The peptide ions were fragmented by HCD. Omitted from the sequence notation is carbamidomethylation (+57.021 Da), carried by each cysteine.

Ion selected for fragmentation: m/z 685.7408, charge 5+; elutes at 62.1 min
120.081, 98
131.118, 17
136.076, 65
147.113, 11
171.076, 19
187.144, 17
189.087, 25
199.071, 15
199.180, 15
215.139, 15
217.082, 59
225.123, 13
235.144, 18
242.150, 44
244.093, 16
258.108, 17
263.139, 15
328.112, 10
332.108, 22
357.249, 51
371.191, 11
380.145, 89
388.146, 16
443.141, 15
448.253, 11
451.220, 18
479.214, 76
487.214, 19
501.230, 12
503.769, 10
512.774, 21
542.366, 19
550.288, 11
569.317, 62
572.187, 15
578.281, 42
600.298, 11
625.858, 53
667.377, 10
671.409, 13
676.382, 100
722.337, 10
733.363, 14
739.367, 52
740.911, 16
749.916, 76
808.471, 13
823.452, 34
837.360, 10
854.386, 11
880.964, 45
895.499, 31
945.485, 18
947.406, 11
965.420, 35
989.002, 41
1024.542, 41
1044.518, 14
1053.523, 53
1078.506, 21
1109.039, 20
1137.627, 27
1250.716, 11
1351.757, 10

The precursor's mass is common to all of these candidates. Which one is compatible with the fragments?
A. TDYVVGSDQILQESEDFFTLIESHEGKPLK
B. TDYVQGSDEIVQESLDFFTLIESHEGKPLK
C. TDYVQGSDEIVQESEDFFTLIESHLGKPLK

The peptide is TDYVVGSDQILQESEDFFTLIESHEGKPLK (A).

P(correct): 99%
Ion assignments: 676.382 y12²⁺ | 120.081 F immonium | 380.145 b3 | 749.916 y13²⁺ | 479.214 b4 | 136.076 Y immonium | 569.317 y10²⁺ | 217.082 b2 | 625.858 y11²⁺ | 1053.523 y18²⁺ | 357.249 y3 | 880.964 y15²⁺ | 242.150 QI internal | 578.281 b5 | 1024.542 y9 | 989.002 y17²⁺ | 965.420 b9 | 823.452 y14²⁺ | 895.499 y8 | 1137.627 y10 | 189.087 a2 | 332.108 SED internal | 512.774 y9²⁺ | 1078.506 b10 | 1109.039 y19-NH3²⁺ | 542.366 y5 | 451.220 a4 | 235.144 YV-CO internal | 945.485 y16²⁺ | 187.144 TL-CO internal | 258.108 QE internal | 244.093 DQ internal | 388.146 GSDQ internal | 740.911 y13-H2O²⁺ | 215.139 TL internal | 263.139 YV internal | 199.071 b2-H2O | 1044.518 y18-H2O²⁺ | 671.409 y6 | 808.471 y7 | 147.113 y1 | 550.288 a5 | 448.253 y8²⁺ | 1250.716 y11 | 947.406 b9-H2O | 371.191 LQE internal | 1351.757 y12 | 503.769 y9-H2O²⁺ | 667.377 y12-H2O²⁺ | 837.360 b8 | 722.337 b7